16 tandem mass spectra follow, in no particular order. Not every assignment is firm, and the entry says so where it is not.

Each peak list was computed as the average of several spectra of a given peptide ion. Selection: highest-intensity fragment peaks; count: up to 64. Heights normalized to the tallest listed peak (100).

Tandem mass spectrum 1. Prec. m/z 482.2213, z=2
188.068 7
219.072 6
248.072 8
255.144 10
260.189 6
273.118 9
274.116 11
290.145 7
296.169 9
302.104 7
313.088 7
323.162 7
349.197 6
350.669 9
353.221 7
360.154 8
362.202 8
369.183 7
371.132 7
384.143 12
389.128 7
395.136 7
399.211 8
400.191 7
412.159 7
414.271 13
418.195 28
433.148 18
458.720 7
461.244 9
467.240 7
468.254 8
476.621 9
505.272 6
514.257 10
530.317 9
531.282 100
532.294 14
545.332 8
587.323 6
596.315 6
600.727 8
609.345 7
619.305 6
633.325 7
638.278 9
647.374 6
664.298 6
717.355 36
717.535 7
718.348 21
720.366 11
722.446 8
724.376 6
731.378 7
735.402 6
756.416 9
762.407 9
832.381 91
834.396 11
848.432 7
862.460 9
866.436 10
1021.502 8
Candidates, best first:
* MDWLQDR, 0.99
Explained intensity: 49% | Cleavages seen: 5 of 6
Assigned peaks:
| m/z | ion |
|---|---|
| 219.072 | a2 |
| 273.118 | y2-17 |
| 274.116 | internal DW-28 |
| 290.145 | y2 |
| 302.104 | internal DW |
| 350.669 | y5-17^2 |
| 400.191 | y3-18 |
| 418.195 | y3 |
| 433.148 | b3 |
| 514.257 | y4-17 |
| 531.282 | y4 |
| 532.294 | y4 isotope |
| 717.355 | y5 |
| 718.348 | y5 isotope |
| 832.381 | y6 |

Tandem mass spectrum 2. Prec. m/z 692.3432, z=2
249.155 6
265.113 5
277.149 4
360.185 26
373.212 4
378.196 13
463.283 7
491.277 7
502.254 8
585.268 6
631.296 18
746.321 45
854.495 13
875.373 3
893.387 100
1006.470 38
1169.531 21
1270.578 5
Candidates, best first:
* LTYIFDEETPR, 0.99
Explained intensity: 96% | Cleavages seen: 8 of 10
Assigned peaks:
| m/z | ion |
|---|---|
| 249.155 | internal YI-28 |
| 265.113 | internal TY |
| 277.149 | internal YI |
| 360.185 | b3-18 |
| 373.212 | y3 |
| 378.196 | b3 |
| 463.283 | a4 |
| 491.277 | b4 |
| 502.254 | y4 |
| 585.268 | y9^2 |
| 631.296 | y5 |
| 746.321 | y6 |
| 875.373 | y7-18 |
| 893.387 | y7 |
| 1006.470 | y8 |
| 1169.531 | y9 |
| 1270.578 | y10 |

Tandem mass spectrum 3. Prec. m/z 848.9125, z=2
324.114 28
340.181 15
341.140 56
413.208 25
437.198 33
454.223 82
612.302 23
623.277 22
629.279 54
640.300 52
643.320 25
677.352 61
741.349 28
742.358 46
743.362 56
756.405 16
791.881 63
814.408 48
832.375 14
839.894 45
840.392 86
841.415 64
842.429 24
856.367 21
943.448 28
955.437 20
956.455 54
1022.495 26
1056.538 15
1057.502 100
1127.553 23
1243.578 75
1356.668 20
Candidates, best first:
* NPELWTDVLSEHEK, 0.99
Explained intensity: 74% | Cleavages seen: 10 of 13
Assigned peaks:
| m/z | ion |
|---|---|
| 324.114 | b3-17 |
| 340.181 | internal PEL |
| 341.140 | b3 |
| 413.208 | y3 |
| 437.198 | b4-17 |
| 454.223 | b4 |
| 612.302 | a5 |
| 623.277 | b5-17 |
| 629.279 | y5 |
| 640.300 | b5 |
| 741.349 | b6 |
| 742.358 | y6 |
| 743.362 | y12^2 |
| 791.881 | y13^2 |
| 839.894 | prec-18^2 |
| 840.392 | prec-17^2 |
| 856.367 | b7 |
| 955.437 | b8 |
| 956.455 | y8 |
| 1057.502 | y9 |
| 1243.578 | y10 |
| 1356.668 | y11 |

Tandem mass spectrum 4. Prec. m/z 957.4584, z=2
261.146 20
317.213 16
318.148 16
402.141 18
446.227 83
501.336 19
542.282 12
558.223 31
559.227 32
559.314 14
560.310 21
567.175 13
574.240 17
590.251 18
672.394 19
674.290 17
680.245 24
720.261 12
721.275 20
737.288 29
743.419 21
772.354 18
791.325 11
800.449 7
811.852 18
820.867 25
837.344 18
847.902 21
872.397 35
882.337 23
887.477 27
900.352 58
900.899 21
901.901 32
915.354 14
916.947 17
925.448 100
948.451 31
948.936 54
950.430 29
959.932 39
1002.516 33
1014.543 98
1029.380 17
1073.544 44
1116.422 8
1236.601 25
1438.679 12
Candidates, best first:
* LGM(ox)GTNM(ox)YPSSALLGQNK, 0.99
Explained intensity: 52% | Cleavages seen: 12 of 17
Assigned peaks:
| m/z | ion |
|---|---|
| 261.146 | y2 |
| 318.148 | b3 |
| 446.227 | y4 |
| 542.282 | y5-17 |
| 559.314 | y5 |
| 590.251 | b6 |
| 672.394 | y6 |
| 720.261 | b7-17 |
| 737.288 | b7 |
| 743.419 | y7 |
| 872.397 | y16^2 |
| 882.337 | b8-18 |
| 900.352 | b8 |
| 900.899 | y17^2 |
| 925.448 | prec-64^2 |
| 948.451 | prec-18^2 |
| 948.936 | prec-17^2 |
| 1014.543 | y10 |
| 1438.679 | y13 |

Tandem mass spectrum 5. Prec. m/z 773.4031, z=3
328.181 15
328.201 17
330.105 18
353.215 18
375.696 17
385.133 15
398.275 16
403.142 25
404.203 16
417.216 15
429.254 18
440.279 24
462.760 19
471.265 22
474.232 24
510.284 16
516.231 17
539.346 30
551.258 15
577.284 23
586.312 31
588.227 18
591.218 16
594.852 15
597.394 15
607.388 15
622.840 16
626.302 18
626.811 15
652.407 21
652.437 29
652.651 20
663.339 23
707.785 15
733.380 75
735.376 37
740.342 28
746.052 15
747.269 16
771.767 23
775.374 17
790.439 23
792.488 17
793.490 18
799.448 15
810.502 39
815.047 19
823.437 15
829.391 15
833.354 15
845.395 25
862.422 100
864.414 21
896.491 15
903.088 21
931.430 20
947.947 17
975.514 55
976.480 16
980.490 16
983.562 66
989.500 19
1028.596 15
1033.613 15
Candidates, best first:
* LIVNVLGTMSEADLEFIDNPK, 0.90
Explained intensity: 35% | Cleavages seen: 9 of 20
Assigned peaks:
| m/z | ion |
|---|---|
| 403.142 | internal SEAD |
| 440.279 | b4 |
| 539.346 | b5 |
| 586.312 | y5 |
| 652.437 | b6 |
| 733.380 | y6 |
| 792.488 | b8-18 |
| 793.490 | b8-17 |
| 810.502 | b8 |
| 845.395 | y7-17 |
| 862.422 | y7 |
| 931.430 | y17-17^2 |
| 975.514 | y8 |
| 1028.596 | b10 |

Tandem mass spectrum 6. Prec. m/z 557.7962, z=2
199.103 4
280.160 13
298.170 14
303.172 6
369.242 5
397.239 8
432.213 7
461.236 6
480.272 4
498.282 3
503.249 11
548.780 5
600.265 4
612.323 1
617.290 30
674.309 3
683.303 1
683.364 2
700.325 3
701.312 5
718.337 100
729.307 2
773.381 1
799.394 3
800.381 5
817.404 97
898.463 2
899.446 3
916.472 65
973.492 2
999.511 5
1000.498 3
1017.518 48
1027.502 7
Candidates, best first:
* PTVVTNAEGAR, 0.99
Explained intensity: 95% | Cleavages seen: 8 of 10
Assigned peaks:
| m/z | ion |
|---|---|
| 199.103 | b2 |
| 280.160 | b3-18 |
| 298.170 | b3 |
| 303.172 | y3 |
| 369.242 | a4 |
| 397.239 | b4 |
| 432.213 | y4 |
| 480.272 | b5-18 |
| 498.282 | b5 |
| 503.249 | y5 |
| 548.780 | prec-18^2 |
| 600.265 | y6-17 |
| 612.323 | b6 |
| 617.290 | y6 |
| 683.364 | b7 |
| 700.325 | y7-18 |
| 701.312 | y7-17 |
| 718.337 | y7 |
| 799.394 | y8-18 |
| 800.381 | y8-17 |
| 817.404 | y8 |
| 898.463 | y9-18 |
| 899.446 | y9-17 |
| 916.472 | y9 |
| 999.511 | y10-18 |
| 1000.498 | y10-17 |
| 1017.518 | y10 |

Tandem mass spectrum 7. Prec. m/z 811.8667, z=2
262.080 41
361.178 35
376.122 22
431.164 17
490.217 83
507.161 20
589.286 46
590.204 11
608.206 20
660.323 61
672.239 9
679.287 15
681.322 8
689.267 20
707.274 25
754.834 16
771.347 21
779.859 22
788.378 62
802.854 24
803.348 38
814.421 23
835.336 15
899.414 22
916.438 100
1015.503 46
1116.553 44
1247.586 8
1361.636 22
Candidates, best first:
* NM(ox)GGMTVQQAVEEGR, 0.99
Explained intensity: 95% | Cleavages seen: 11 of 14
Assigned peaks:
| m/z | ion |
|---|---|
| 262.080 | b2 |
| 361.178 | y3 |
| 376.122 | b4 |
| 490.217 | y4 |
| 507.161 | b5 |
| 589.286 | y5 |
| 590.204 | b6-18 |
| 608.206 | b6 |
| 660.323 | y6 |
| 679.287 | a7 |
| 681.322 | y13^2 |
| 689.267 | b7-18 |
| 707.274 | b7 |
| 754.834 | y14^2 |
| 771.347 | y7-17 |
| 779.859 | prec-64^2 |
| 788.378 | y7 |
| 802.854 | prec-18^2 |
| 803.348 | prec-17^2 |
| 835.336 | b8 |
| 899.414 | y8-17 |
| 916.438 | y8 |
| 1015.503 | y9 |
| 1116.553 | y10 |
| 1247.586 | y11 |
| 1361.636 | y13 |

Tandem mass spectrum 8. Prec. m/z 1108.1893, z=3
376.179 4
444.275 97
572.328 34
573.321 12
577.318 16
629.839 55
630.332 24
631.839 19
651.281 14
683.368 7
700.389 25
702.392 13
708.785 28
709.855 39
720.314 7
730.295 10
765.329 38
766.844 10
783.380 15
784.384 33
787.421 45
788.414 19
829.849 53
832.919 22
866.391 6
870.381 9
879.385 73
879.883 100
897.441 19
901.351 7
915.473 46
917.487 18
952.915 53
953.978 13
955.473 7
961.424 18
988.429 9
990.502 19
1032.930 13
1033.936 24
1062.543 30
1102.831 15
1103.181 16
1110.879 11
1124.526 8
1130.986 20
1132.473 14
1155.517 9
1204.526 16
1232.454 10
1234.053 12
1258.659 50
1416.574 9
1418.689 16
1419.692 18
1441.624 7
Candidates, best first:
* N(deam)LAGGSNDGNSDELALEVFC(cam)PVFGASQQPISK, 0.55
* NLAGGSN(deam)DGNSDELALEVFC(cam)PVFGASQQPISK, 0.35
* NLAGGSNDGN(deam)SDELALEVFC(cam)PVFGASQQPISK, 0.05
The doubt is over which residue is modified.
Assigned peaks under the best match:
| m/z | ion |
|---|---|
| 376.179 | internal EVF |
| 444.275 | y4 |
| 572.328 | y5 |
| 573.321 | y5 isotope |
| 629.839 | y12^2 |
| 630.332 | y12^2 isotope |
| 683.368 | y6-17 |
| 700.389 | y6 |
| 709.855 | y13^2 |
| 730.295 | b8 |
| 783.380 | y14^2 |
| 787.421 | y7 |
| 788.414 | y7 isotope |
| 832.919 | y15^2 |
| 897.441 | y16^2 |
| 901.351 | b10 |
| 915.473 | y9 |
| 953.978 | y17^2 |
| 1062.543 | y10 |
| 1232.454 | b13 |
| 1258.659 | y12 |
| 1416.574 | b15 |
| 1418.689 | y13 |
| 1419.692 | y13 isotope |

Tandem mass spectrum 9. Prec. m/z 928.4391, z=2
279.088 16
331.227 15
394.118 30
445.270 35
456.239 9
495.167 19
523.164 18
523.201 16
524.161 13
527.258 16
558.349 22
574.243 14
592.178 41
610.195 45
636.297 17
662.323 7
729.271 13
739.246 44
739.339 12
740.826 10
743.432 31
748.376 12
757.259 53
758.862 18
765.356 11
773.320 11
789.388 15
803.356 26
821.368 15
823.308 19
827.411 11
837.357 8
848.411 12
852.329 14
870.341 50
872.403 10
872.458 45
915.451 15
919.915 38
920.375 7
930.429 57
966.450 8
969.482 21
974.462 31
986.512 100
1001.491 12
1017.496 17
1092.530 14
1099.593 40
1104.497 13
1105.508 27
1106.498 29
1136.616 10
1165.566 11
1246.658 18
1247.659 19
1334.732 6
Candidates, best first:
* N(deam)YDESFINENAINAIK, 0.99
Explained intensity: 59% | Cleavages seen: 11 of 15
Assigned peaks:
| m/z | ion |
|---|---|
| 279.088 | b2 |
| 331.227 | y3 |
| 394.118 | b3 |
| 445.270 | y4 |
| 495.167 | a4 |
| 523.164 | b4 |
| 558.349 | y5 |
| 592.178 | b5-18 |
| 610.195 | b5 |
| 729.271 | a6 |
| 739.246 | b6-18 |
| 743.432 | y7 |
| 757.259 | b6 |
| 789.388 | y14^2 |
| 852.329 | b7-18 |
| 870.341 | b7 |
| 872.458 | y8 |
| 919.915 | prec-17^2 |
| 969.482 | y9-17 |
| 986.512 | y9 |
| 1099.593 | y10 |
| 1246.658 | y11 |
| 1247.659 | y11 isotope |

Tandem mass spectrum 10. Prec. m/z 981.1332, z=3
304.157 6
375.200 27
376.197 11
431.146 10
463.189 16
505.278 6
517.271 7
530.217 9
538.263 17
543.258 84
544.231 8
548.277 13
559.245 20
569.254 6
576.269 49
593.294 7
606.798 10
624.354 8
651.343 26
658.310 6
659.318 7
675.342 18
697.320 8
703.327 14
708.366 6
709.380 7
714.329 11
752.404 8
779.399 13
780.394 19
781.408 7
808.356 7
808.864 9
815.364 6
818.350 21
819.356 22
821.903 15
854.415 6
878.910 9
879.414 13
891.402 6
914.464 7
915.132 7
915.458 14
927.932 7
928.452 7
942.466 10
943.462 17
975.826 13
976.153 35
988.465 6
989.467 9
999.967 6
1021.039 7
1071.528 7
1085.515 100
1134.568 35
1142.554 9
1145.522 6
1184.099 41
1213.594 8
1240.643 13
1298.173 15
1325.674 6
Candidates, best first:
* NLFYLGAYQ(deam)AAIN(deam)NSDVPGLDADAAAER, 0.50
* NLFYLGAYQ(deam)AAINN(deam)SDVPGLDADAAAER, 0.40
The doubt is over which residue is modified.
Assigned peaks under the best match:
| m/z | ion |
|---|---|
| 304.157 | y2 |
| 375.200 | b3 |
| 376.197 | b3 isotope |
| 517.271 | y5 |
| 538.263 | b4 |
| 543.258 | y11^2 |
| 569.254 | internal PGLDAD |
| 651.343 | b5 |
| 703.327 | y7 |
| 708.366 | b6 |
| 779.399 | b7 |
| 808.356 | y16^2 |
| 808.864 | y16^2 isotope |
| 818.350 | y8 |
| 891.402 | y18-18^2 |
| 914.464 | a8 |
| 942.466 | b8 |
| 988.465 | y10 |
| 1071.528 | b9 |
| 1085.515 | y11 |
| 1142.554 | b10 |
| 1213.594 | b11 |

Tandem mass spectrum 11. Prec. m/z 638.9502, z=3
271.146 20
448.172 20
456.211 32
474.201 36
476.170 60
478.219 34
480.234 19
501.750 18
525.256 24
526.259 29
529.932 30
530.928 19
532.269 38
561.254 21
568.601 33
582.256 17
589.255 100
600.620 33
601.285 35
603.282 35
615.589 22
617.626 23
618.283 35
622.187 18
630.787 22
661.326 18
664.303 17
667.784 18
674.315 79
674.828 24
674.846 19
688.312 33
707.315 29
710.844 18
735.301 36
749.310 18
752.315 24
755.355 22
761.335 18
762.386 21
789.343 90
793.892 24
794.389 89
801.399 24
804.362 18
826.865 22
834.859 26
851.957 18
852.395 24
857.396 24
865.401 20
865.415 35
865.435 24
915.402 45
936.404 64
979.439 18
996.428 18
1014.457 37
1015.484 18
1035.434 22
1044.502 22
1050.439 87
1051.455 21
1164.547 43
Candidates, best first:
* M(ox)VNN(deam)IYLNM(ox)DAFHGDK, 0.65
* M(ox)VN(deam)NIYLNM(ox)DAFHGDK, 0.35
The doubt is over which residue is modified.
Assigned peaks under the best match:
| m/z | ion |
|---|---|
| 456.211 | y4 |
| 476.170 | b4 |
| 525.256 | b5-64 |
| 582.256 | y10^2 |
| 589.255 | b5 |
| 603.282 | y5 |
| 674.315 | y6 |
| 688.312 | b6-64 |
| 735.301 | b6-17 |
| 752.315 | b6 |
| 789.343 | y7 |
| 801.399 | b7-64 |
| 834.859 | y14^2 |
| 865.415 | b7 |
| 979.439 | b8 |
| 1050.439 | y9 |
| 1051.455 | y9 isotope |

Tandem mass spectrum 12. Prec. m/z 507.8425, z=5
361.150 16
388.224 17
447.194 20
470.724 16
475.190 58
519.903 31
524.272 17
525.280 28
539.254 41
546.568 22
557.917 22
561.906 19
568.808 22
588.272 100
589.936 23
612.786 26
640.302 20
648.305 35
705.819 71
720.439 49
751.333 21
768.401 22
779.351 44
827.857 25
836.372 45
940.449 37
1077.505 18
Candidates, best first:
* M(ox)VNNIYLNFDAFHGDKDHGGVR, 0.99
Explained intensity: 84% | Cleavages seen: 15 of 21
Assigned peaks:
| m/z | ion |
|---|---|
| 361.150 | b3 |
| 388.224 | y4 |
| 447.194 | a4 |
| 470.724 | y9^2 |
| 475.190 | b4 |
| 519.903 | y14^3 |
| 524.272 | b5-64 |
| 525.280 | y5 |
| 539.254 | y10^2 |
| 557.917 | y15^3 |
| 588.272 | b5 |
| 612.786 | y11^2 |
| 640.302 | y6 |
| 648.305 | y12^2 |
| 705.819 | y13^2 |
| 751.333 | b6 |
| 768.401 | y7 |
| 779.351 | y14^2 |
| 827.857 | y15-17^2 |
| 836.372 | y15^2 |
| 940.449 | y9 |
| 1077.505 | y10 |

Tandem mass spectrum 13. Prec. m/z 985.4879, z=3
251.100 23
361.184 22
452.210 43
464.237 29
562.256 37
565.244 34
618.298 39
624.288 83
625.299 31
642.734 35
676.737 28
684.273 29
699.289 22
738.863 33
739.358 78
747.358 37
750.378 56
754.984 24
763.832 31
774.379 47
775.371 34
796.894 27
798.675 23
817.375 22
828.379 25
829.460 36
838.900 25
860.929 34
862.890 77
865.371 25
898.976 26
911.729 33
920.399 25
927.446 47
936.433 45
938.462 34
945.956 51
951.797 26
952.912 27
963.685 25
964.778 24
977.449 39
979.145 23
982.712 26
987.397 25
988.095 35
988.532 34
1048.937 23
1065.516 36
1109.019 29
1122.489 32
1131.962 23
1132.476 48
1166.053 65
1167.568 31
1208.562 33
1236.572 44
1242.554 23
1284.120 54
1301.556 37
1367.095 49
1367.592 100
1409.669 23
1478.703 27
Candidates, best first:
* PNPSDLPSQDAIQIAN(deam)NISDLGQIYNR, 0.50
* PNPSDLPSQDAIQIANN(deam)ISDLGQIYNR, 0.35
The doubt is over which residue is modified.
Assigned peaks under the best match:
| m/z | ion |
|---|---|
| 624.288 | b6 |
| 625.299 | b6 isotope |
| 750.378 | y6 |
| 936.433 | b9 |
| 1065.516 | y9 |
| 1109.019 | y20-17^2 |
| 1122.489 | b11 |
| 1166.053 | y21^2 |
| 1478.703 | y13 |

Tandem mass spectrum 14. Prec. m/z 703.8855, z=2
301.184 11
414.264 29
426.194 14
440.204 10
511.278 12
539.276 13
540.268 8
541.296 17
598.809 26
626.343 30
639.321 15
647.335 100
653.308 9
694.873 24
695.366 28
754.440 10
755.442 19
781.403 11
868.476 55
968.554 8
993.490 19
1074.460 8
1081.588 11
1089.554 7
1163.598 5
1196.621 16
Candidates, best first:
* LPDNVNKPDLGPK, 0.99
Explained intensity: 89% | Cleavages seen: 10 of 12
Assigned peaks:
| m/z | ion |
|---|---|
| 301.184 | y3 |
| 414.264 | y4 |
| 426.194 | internal PDNV |
| 440.204 | b4 |
| 511.278 | y5-18 |
| 539.276 | b5 |
| 541.296 | y10^2 |
| 598.809 | y11^2 |
| 626.343 | y6 |
| 647.335 | y12^2 |
| 653.308 | b6 |
| 694.873 | prec-18^2 |
| 695.366 | prec-17^2 |
| 754.440 | y7 |
| 781.403 | b7 |
| 868.476 | y8 |
| 993.490 | b9 |
| 1081.588 | y10 |
| 1089.554 | b10-17 |
| 1163.598 | b11 |
| 1196.621 | y11 |

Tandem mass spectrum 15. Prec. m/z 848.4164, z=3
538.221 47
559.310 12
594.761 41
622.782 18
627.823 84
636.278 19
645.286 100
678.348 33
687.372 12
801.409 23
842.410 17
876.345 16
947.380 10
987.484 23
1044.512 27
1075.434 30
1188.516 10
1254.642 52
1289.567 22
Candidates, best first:
* M(ox)SHELFDAQLTPLGWNQVDGLR, 0.90
Explained intensity: 97% | Cleavages seen: 10 of 21
Assigned peaks:
| m/z | ion |
|---|---|
| 538.221 | b9^2 |
| 559.310 | y5 |
| 594.761 | b10^2 |
| 627.823 | y11^2 |
| 636.278 | b11-18^2 |
| 645.286 | b11^2 |
| 678.348 | y12^2 |
| 687.372 | y6 |
| 801.409 | y7 |
| 842.410 | prec-18^3 |
| 876.345 | b7 |
| 947.380 | b8 |
| 987.484 | y8 |
| 1044.512 | y9 |
| 1075.434 | b9 |
| 1188.516 | b10 |
| 1254.642 | y11 |
| 1289.567 | b11 |

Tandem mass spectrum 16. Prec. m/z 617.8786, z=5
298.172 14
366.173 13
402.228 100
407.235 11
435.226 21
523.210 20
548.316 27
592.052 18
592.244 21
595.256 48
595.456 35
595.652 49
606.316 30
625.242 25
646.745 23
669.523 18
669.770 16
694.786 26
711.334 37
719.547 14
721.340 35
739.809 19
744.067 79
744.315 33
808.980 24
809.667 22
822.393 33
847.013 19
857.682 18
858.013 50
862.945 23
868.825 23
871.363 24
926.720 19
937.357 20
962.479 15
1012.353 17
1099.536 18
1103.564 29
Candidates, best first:
* LPVTHIGDELHHSGWNSC(cam)SSC(cam)HGDPSAK, 0.90
Explained intensity: 46% | Cleavages seen: 11 of 27
Assigned peaks:
| m/z | ion |
|---|---|
| 298.172 | internal PVT |
| 402.228 | y4 |
| 435.226 | internal PVTH |
| 523.210 | y10^2 |
| 548.316 | b5 |
| 595.256 | y27^5 |
| 595.456 | y27^5 isotope |
| 595.652 | y27^5 2nd isotope |
| 625.242 | y17^3 |
| 646.745 | y12^2 |
| 711.334 | y7 |
| 808.980 | y22^3 |
| 868.825 | y16^2 |
| 871.363 | y8 |
| 937.357 | y17^2 |
| 962.479 | b9 |

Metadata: Taxonomy: Zea mays. Ions fragmented via CID.